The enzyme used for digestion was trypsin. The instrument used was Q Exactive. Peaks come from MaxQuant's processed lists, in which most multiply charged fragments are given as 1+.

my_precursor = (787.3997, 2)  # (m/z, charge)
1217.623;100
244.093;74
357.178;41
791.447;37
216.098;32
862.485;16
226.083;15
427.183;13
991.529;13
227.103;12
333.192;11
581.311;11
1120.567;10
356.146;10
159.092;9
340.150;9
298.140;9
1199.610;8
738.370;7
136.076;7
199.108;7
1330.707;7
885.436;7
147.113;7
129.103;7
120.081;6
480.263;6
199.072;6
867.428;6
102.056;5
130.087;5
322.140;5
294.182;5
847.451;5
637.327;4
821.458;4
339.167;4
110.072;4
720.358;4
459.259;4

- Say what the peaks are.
  102.056 immonium E, 120.081 immonium F, 129.103 y1-H2O, 130.087 y1-NH3, 147.113 y1, 159.092 immonium W, 199.108 internal PE-CO, 216.098 a2, 226.083 b2-H2O, 227.103 internal PE, 244.093 b2, 298.140 internal EAP, 333.192 y2, 339.167 b3-H2O, 340.150 b3-NH3, 356.146 internal PEE, 357.178 b3, 427.183 internal PEEA, 459.259 internal PLTF, 480.263 y3, 581.311 y4, 791.447 y6, 862.485 y7, 991.529 y8, 1120.567 y9, 1199.610 y10-H2O, 1217.623 y10, 1330.707 y11

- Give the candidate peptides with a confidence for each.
  NELPEEAPLTFWK
Estimated confidence: 99%

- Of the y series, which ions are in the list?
  y1, y2, y3, y4, y6, y7, y8, y9, y10 and y11.